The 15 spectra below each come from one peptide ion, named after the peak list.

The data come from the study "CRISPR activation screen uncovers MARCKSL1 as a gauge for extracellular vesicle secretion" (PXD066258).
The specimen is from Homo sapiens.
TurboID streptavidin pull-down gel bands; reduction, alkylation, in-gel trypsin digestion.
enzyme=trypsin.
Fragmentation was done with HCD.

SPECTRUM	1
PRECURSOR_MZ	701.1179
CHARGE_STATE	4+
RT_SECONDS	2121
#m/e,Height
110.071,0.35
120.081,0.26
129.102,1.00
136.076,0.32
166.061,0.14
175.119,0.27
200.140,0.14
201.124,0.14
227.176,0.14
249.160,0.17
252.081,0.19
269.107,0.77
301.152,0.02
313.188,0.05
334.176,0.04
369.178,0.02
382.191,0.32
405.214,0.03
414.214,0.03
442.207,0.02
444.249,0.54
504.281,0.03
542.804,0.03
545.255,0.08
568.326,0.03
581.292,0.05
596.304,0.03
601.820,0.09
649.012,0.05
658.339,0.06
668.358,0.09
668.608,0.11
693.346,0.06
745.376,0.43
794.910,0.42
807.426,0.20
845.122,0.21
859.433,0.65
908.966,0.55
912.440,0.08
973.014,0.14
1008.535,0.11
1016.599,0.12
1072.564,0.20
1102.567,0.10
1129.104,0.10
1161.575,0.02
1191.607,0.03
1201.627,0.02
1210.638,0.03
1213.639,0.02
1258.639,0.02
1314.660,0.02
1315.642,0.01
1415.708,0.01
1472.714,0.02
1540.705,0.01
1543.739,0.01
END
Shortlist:
1. MHLYLGAAKVEVGTEVTDYRFFVR (almost certain)
Modified residues: none; Share of listed intensity explained: 76%; Organism: Homo sapiens
Explained peaks: 175.12 is y1, 568.33 is y4, 444.25 is y6^2, 601.82 is y9^2, 745.38 is y12^2, 794.91 is y13^2, 859.43 is y14^2, 908.97 is y15^2, 973.01 is y16^2, 649.01 is y16^3, 1008.54 is y17^2, 1072.56 is y19^2, 1129.10 is y20^2, 1210.64 is y21^2, 807.43 is y21^3, 845.12 is y22^3, 668.36 is y23^4, 269.11 is b2, 382.19 is b3, 545.26 is b4, 658.34 is b5, 542.80 is b10^2, 1213.64 is b11, 693.35 is b19^3, 1314.66 is y10-NH3, 1415.71 is y11-NH3, 1472.71 is y12-NH3, 1201.63 is y21-H2O^2, 200.14 is internal AK, 201.12 is internal VT, 313.19 is internal LGAA, 334.18 is internal YLG, 405.21 is internal YLGA, 414.21 is internal HLY, 110.07 is immonium H, 120.08 is immonium F, 136.08 is immonium Y, 668.61 is y23^4 M+1

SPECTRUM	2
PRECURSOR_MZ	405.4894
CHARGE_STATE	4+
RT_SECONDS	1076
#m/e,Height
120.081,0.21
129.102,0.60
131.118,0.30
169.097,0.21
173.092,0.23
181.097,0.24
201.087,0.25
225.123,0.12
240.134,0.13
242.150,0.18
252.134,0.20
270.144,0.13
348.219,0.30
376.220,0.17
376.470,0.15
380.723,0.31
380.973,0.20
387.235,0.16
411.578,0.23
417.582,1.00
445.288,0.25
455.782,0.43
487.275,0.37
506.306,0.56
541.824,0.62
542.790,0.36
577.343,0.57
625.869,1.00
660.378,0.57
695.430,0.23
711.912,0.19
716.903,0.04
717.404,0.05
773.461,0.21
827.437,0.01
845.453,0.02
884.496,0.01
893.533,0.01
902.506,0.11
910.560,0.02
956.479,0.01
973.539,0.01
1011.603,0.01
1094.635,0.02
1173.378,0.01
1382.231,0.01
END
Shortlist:
1. VPTAPAATSKPGLRPR (highly likely)
Modified residues: none; Share of listed intensity explained: 58%; Organism: Homo sapiens
Explained peaks: 695.43 is y6, 348.22 is y6^2, 910.56 is y8, 455.78 is y8^2, 1011.60 is y9, 506.31 is y9^2, 541.82 is y10^2, 577.34 is y11^2, 625.87 is y12^2, 417.58 is y12^3, 711.91 is y14^2, 380.72 is y15^4, 893.53 is y8-NH3, 169.10 is internal AP, 173.09 is internal TA, 240.13 is internal APA, 252.13 is internal PTA-H2O, 270.14 is internal PTA, 380.97 is y15^4 M+1

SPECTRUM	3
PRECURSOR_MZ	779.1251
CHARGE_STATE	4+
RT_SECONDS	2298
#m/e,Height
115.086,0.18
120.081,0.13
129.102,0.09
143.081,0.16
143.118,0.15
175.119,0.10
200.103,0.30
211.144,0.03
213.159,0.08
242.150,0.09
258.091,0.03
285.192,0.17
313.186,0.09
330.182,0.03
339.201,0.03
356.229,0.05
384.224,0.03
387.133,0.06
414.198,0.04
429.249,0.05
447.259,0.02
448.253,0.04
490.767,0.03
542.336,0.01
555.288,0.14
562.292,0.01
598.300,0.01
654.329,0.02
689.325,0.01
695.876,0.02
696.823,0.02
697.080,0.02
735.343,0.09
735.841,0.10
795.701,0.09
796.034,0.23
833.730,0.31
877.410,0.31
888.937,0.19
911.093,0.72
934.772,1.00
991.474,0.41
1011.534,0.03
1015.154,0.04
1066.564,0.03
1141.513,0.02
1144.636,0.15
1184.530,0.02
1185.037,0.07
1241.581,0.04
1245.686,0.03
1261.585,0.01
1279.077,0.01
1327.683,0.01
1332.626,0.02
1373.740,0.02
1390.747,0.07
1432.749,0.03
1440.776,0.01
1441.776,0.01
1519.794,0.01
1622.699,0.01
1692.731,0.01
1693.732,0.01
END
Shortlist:
1. AAGLATMISTMRPDIDNMDEYVRNTTAR (highly likely)
Modified residues: none; Share of listed intensity explained: 31%; Organism: Homo sapiens
Explained peaks: 175.12 is y1, 448.25 is y4, 562.29 is y5, 490.77 is y8^2, 555.29 is y9^2, 735.34 is y12^2, 689.33 is y17^3, 795.70 is y20^3, 143.08 is b2, 200.10 is b3, 313.19 is b4, 384.22 is b5, 1184.53 is y20-NH3^2, 598.30 is b7-H2O, 115.09 is a2, 285.19 is a4, 356.23 is a5, 242.15 is internal AGL, 735.84 is y12^2 M+1, 796.03 is y20^3 M+1

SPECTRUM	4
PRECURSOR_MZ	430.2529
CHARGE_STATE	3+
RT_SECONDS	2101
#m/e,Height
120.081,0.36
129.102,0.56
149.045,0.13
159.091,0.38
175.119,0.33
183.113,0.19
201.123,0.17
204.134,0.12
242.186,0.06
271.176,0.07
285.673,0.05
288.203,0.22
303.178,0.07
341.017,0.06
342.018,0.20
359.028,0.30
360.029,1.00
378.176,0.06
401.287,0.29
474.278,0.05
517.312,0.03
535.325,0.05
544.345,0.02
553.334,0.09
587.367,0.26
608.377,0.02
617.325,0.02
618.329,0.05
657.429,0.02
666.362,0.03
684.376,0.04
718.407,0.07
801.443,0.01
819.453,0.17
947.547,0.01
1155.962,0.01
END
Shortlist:
1. EVLKTMWLLR (almost certain)
Modified residues: none; Share of listed intensity explained: 40%; Organism: Gallus gallus
Explained peaks: 175.12 is y1, 288.20 is y2, 401.29 is y3, 587.37 is y4, 718.41 is y5, 819.45 is y6, 947.55 is y7, 474.28 is y7^2, 271.18 is y2-NH3, 285.67 is y4-NH3^2, 801.44 is y6-H2O, 553.33 is b5-H2O, 684.38 is b6-H2O, 201.12 is a2, 159.09 is immonium W

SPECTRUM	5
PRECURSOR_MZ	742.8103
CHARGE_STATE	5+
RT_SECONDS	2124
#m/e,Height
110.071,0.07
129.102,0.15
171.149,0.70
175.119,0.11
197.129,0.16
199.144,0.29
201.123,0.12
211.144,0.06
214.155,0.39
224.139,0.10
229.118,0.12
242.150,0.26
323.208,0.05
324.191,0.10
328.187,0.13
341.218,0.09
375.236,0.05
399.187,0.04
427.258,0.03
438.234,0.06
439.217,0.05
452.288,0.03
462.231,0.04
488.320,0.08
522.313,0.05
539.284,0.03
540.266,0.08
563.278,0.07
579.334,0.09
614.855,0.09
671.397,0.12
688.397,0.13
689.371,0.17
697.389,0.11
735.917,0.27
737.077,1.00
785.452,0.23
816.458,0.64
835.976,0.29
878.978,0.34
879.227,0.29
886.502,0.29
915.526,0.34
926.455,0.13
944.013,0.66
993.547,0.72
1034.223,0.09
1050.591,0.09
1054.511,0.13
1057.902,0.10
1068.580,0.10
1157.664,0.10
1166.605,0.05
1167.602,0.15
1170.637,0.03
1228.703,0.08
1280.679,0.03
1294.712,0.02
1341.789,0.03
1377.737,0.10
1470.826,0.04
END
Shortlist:
1. VVEVLAGHGHLYSRIPGLLSPHPLLQLSYTATDR (highly likely)
Modified residues: none; Share of listed intensity explained: 30%; Organism: Homo sapiens
Explained peaks: 175.12 is y1, 462.23 is y4, 563.28 is y5, 926.46 is y8, 1054.51 is y9, 1167.60 is y10, 1280.68 is y11, 1377.74 is y12, 689.37 is y12^2, 199.14 is b2, 328.19 is b3, 427.26 is b4, 816.46 is b15^2, 171.15 is a2, 242.15 is internal LAG, 341.22 is internal VLAG, 452.29 is internal PLLQ, 110.07 is immonium H

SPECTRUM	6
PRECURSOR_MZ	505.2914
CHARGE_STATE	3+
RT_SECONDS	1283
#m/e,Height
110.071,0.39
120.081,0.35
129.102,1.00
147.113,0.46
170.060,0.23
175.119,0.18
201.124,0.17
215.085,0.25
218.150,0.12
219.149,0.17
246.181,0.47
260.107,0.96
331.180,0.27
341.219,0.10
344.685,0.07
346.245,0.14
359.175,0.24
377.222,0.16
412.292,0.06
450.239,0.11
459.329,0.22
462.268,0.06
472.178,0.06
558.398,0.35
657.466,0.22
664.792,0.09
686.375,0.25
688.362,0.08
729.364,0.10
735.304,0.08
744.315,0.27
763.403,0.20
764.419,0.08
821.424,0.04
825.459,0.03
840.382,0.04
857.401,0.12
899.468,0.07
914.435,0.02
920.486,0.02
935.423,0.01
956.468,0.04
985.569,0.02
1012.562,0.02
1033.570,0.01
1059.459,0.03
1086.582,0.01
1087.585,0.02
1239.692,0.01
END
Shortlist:
1. NKEQEDIVVLKAK (almost certain)
Modified residues: none; Share of listed intensity explained: 37%; Organism: Homo sapiens
Explained peaks: 147.11 is y1, 218.15 is y2, 346.25 is y3, 459.33 is y4, 558.40 is y5, 657.47 is y6, 744.32 is b6, 857.40 is b7, 956.47 is b8, 129.10 is y1-H2O, 201.12 is y2-NH3, 412.29 is internal VLKA

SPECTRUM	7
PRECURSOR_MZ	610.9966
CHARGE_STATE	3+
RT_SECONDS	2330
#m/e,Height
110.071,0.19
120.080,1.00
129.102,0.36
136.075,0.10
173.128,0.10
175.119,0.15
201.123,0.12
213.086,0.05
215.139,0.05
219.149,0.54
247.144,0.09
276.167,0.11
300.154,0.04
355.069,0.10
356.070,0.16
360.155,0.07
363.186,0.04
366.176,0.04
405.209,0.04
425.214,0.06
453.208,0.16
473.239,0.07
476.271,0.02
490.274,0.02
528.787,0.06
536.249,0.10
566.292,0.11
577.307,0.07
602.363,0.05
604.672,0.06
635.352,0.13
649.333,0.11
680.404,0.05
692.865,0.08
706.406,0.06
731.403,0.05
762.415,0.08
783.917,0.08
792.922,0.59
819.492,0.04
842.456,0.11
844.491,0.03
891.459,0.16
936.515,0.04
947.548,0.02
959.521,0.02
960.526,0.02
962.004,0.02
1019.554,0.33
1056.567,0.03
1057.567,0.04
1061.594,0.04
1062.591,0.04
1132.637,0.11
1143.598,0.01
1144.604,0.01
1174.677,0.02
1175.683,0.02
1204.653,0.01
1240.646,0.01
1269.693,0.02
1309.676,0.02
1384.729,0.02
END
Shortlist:
1. FVSLDHIKELLMETR (almost certain)
Modified residues: none; Share of listed intensity explained: 68%; Organism: Homo sapiens
Explained peaks: 175.12 is y1, 276.17 is y2, 405.21 is y3, 536.25 is y4, 649.33 is y5, 762.42 is y6, 891.46 is y7, 1019.55 is y8, 1132.64 is y9, 1269.69 is y10, 635.35 is y10^2, 1384.73 is y11, 692.87 is y11^2, 792.92 is y13^2, 842.46 is y14^2, 247.14 is b2, 783.92 is y13-H2O^2, 219.15 is a2, 173.13 is internal SL-CO, 201.12 is internal SL, 366.18 is internal LDH, 453.21 is internal SLDH, 110.07 is immonium H, 120.08 is immonium F

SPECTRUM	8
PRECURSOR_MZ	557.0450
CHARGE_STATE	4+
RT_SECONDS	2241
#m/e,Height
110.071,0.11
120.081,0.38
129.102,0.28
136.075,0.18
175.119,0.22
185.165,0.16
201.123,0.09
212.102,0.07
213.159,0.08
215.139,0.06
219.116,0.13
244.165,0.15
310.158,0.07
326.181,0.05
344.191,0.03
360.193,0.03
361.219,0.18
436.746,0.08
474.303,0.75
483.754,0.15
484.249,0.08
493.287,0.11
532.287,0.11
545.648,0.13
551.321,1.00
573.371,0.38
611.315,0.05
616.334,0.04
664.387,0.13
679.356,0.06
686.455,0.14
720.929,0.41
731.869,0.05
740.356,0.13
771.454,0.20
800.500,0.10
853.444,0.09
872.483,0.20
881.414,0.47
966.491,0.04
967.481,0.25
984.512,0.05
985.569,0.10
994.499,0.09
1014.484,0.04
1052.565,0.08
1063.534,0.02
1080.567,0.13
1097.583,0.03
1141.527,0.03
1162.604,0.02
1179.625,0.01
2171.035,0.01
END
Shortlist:
1. FRIDFSDIM(ox)VLGDINTKPK (highly likely)
Modified residues: oxidation on M9; Share of listed intensity explained: 28%; Organism: Homo sapiens
Explained peaks: 244.17 is y2, 872.48 is y8, 436.75 is y8^2, 985.57 is y9, 493.29 is y9^2, 616.33 is y11^2, 532.29 is b4, 679.36 is b5, 881.41 is b7, 994.50 is b8, 1141.53 is b9, 129.10 is y1-H2O, 326.18 is internal NTK-H2O, 344.19 is internal NTK, 360.19 is internal IM(ox)V, 120.08 is immonium F

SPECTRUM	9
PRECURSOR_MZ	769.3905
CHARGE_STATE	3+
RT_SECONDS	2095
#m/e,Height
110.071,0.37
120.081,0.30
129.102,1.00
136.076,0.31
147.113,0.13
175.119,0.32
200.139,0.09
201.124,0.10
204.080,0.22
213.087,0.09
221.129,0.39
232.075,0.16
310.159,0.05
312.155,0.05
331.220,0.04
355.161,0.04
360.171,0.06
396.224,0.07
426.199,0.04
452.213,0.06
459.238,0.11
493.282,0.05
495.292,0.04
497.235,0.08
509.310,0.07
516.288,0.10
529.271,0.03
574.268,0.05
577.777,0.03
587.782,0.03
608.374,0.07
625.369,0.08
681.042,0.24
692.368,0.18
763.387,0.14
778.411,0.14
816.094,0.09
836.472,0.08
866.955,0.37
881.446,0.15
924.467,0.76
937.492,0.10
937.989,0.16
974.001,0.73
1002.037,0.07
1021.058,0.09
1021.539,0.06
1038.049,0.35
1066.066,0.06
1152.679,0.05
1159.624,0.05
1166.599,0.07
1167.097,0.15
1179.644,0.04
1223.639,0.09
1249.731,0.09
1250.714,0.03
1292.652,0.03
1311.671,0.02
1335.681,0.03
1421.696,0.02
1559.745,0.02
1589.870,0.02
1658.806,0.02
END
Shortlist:
1. C(cam)AKVDFEQLTENLGQLERR (highly likely)
Modified residues: carbamidomethylation on C1; Share of listed intensity explained: 43%; Organism: Homo sapiens
Explained peaks: 175.12 is y1, 331.22 is y2, 493.28 is y8^2, 866.96 is y14^2, 924.47 is y15^2, 974.00 is y16^2, 1038.05 is y17^2, 692.37 is y17^3, 232.08 is b2, 360.17 is b3, 459.24 is b4, 574.27 is b5, 587.78 is b10-H2O^2, 204.08 is a2, 763.39 is prec-H2O^3, 200.14 is internal AK, 120.08 is immonium F

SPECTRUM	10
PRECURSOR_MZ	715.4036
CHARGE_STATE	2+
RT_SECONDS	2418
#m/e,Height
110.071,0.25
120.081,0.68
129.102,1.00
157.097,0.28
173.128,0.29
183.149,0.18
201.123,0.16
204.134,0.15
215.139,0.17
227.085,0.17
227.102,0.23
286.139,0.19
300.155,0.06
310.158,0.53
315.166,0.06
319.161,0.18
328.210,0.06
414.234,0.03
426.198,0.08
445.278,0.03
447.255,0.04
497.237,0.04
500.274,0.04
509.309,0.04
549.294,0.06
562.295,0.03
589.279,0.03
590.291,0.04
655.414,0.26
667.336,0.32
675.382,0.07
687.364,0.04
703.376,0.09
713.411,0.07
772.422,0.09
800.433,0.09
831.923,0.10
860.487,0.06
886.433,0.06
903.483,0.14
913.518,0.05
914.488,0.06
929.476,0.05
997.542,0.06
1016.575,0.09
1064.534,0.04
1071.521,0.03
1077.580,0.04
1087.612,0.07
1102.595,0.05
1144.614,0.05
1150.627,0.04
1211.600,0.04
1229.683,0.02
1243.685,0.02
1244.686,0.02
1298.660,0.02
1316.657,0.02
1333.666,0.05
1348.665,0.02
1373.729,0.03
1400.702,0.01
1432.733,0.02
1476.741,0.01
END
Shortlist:
1. SLAAALDILNTATR (highly likely)
Modified residues: none; Share of listed intensity explained: 13%; Organism: Homo sapiens
Explained peaks: 562.30 is y5, 675.38 is y6, 903.48 is y8, 1016.58 is y9, 1087.61 is y10, 1229.68 is y12, 201.12 is b2, 414.23 is b5, 500.27 is y9-NH3^2, 509.31 is b6-H2O, 173.13 is a2

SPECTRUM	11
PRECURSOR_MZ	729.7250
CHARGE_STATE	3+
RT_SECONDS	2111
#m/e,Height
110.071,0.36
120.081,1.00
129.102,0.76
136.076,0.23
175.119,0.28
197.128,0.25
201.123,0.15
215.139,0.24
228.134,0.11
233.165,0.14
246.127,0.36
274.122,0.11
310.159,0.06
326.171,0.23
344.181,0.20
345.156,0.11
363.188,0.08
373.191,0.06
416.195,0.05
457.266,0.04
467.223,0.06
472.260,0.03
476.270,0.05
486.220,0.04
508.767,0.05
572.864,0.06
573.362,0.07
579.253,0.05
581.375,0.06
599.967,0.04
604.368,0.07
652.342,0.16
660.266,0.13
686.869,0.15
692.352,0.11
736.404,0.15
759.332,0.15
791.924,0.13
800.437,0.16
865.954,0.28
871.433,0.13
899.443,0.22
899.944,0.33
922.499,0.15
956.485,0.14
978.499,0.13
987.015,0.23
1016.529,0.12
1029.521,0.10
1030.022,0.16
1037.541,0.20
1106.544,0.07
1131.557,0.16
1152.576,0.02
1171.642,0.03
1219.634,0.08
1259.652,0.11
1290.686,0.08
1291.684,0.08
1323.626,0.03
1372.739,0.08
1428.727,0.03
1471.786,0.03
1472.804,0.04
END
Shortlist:
1. ITELMQVLKDLNHGKYER (almost certain)
Modified residues: none; Share of listed intensity explained: 46%; Organism: Homo sapiens
Explained peaks: 175.12 is y1, 467.22 is y3, 652.34 is y5, 1016.53 is y8, 508.77 is y8^2, 1131.56 is y9, 1259.65 is y10, 1372.74 is y11, 686.87 is y11^2, 1471.79 is y12, 736.40 is y12^2, 800.44 is y13^2, 865.95 is y14^2, 922.50 is y15^2, 987.02 is y16^2, 1037.54 is y17^2, 215.14 is b2, 344.18 is b3, 457.27 is b4, 1171.64 is b10, 791.92 is y13-NH3^2, 978.50 is y16-NH3^2, 197.13 is b2-H2O, 326.17 is b3-H2O, 228.13 is internal QV, 373.19 is internal LMQ, 472.26 is internal LMQV, 110.07 is immonium H, 136.08 is immonium Y

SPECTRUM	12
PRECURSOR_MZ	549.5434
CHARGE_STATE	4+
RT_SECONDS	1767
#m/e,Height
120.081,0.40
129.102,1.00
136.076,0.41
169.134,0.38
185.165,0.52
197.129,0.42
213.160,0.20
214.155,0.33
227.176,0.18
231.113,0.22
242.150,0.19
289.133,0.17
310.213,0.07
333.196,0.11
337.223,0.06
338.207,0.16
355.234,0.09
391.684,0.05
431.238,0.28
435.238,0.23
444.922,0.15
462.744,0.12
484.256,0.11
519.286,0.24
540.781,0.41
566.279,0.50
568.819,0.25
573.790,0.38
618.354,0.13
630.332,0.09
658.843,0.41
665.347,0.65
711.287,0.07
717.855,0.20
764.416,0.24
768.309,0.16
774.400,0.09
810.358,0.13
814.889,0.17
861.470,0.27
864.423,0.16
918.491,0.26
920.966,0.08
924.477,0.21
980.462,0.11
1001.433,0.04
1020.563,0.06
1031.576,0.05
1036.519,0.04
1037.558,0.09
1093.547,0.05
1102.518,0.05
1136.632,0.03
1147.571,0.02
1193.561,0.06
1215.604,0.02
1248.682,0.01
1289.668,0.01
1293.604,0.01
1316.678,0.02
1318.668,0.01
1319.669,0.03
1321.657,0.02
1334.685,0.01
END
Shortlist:
1. QLILVGDHC(cam)QLGPVVMC(cam)KK (almost certain)
Modified residues: carbamidomethylation on C9 and carbamidomethylation on C17; Share of listed intensity explained: 65%; Organism: Homo sapiens
Explained peaks: 435.24 is y3, 566.28 is y4, 665.35 is y5, 764.42 is y6, 861.47 is y7, 431.24 is y7^2, 918.49 is y8, 1031.58 is y9, 1319.67 is y11, 814.89 is y14^2, 864.42 is y15^2, 920.97 is y16^2, 242.15 is b2, 355.23 is b3, 1036.52 is b9, 1334.69 is b12, 129.10 is y1-H2O, 337.22 is b3-H2O, 338.21 is b3-NH3, 573.79 is b10-H2O^2, 630.33 is b11-H2O^2, 1316.68 is b12-H2O, 658.84 is b12-H2O^2, 214.16 is a2, 169.13 is internal PV-CO, 185.17 is internal LV-CO, 197.13 is internal PV, 213.16 is internal LV, 227.18 is internal LI, 289.13 is internal C(cam)K

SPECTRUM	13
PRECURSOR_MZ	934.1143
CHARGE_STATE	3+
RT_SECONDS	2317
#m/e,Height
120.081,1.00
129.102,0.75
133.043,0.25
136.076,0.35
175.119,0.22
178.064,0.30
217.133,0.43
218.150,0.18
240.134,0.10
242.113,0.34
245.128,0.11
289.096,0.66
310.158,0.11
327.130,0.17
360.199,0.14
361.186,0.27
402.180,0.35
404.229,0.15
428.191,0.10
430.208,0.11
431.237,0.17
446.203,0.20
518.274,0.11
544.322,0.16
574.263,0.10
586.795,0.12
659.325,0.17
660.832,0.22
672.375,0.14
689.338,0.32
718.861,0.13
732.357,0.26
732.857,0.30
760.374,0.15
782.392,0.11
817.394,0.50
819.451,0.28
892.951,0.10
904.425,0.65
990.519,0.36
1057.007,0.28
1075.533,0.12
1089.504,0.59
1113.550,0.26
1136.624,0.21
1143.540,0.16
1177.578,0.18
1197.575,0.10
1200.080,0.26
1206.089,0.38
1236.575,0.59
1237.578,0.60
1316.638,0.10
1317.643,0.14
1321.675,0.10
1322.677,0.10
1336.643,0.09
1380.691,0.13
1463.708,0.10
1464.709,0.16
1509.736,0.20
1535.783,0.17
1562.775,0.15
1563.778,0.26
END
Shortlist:
1. C(cam)QILEEQDFKEEDFGLFQLAGQR (almost certain)
Modified residues: carbamidomethylation on C1; Share of listed intensity explained: 28%; Organism: Homo sapiens
Explained peaks: 175.12 is y1, 360.20 is y3, 431.24 is y4, 544.32 is y5, 672.38 is y6, 819.45 is y7, 1136.62 is y10, 1380.69 is y12, 1509.74 is y13, 892.95 is y15^2, 1143.54 is y19^2, 1200.08 is y20^2, 289.10 is b2, 402.18 is b3, 133.04 is a1, 120.08 is immonium F

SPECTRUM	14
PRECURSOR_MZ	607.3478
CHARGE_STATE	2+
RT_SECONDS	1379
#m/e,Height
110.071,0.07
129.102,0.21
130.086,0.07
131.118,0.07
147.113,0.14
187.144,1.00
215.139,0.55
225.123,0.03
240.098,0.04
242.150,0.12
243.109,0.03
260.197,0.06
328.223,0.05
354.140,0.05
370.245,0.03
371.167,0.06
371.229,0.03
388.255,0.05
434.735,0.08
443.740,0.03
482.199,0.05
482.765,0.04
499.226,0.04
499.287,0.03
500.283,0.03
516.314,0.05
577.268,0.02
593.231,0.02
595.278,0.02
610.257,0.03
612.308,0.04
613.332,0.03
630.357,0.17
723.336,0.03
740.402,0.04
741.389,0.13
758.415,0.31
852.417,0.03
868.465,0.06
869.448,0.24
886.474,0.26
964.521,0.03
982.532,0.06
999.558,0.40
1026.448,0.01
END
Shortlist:
1. TLLQQNQQLK (almost certain)
Modified residues: none; Share of listed intensity explained: 85%; Organism: Homo sapiens
Explained peaks: 147.11 is y1, 260.20 is y2, 388.26 is y3, 516.31 is y4, 630.36 is y5, 758.42 is y6, 886.47 is y7, 443.74 is y7^2, 999.56 is y8, 500.28 is y8^2, 215.14 is b2, 328.22 is b3, 129.10 is y1-H2O, 130.09 is y1-NH3, 370.25 is y3-H2O, 371.23 is y3-NH3, 499.29 is y4-NH3, 613.33 is y5-NH3, 741.39 is y6-NH3, 869.45 is y7-NH3, 982.53 is y8-NH3, 187.14 is a2, 242.15 is internal LQ, 243.11 is internal QN, 371.17 is internal QQN, 499.23 is internal QQNQ

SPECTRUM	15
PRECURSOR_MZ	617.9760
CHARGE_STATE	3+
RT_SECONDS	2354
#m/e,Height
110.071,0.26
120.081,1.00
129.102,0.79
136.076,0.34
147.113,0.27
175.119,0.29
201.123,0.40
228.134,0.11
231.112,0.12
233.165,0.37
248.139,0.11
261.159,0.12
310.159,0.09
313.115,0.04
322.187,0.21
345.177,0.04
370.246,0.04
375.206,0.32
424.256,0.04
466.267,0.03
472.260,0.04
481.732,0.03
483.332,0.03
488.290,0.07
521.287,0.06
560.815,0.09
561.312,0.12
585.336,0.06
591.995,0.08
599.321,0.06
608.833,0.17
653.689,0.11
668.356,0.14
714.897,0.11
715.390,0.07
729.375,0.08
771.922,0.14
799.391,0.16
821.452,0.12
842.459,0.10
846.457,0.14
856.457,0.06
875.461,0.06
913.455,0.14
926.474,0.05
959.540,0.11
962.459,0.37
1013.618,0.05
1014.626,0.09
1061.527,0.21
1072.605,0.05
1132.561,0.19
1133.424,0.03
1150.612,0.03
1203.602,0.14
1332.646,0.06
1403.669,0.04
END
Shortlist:
1. LFSTAEAAVYMFSMKR (almost certain)
Modified residues: none; Share of listed intensity explained: 41%; Organism: Homo sapiens
Explained peaks: 175.12 is y1, 521.29 is y4, 668.36 is y5, 799.39 is y6, 962.46 is y7, 481.73 is y7^2, 1061.53 is y8, 1132.56 is y9, 1203.60 is y10, 1332.65 is y11, 1403.67 is y12, 261.16 is b2, 233.17 is a2, 120.08 is immonium F, 136.08 is immonium Y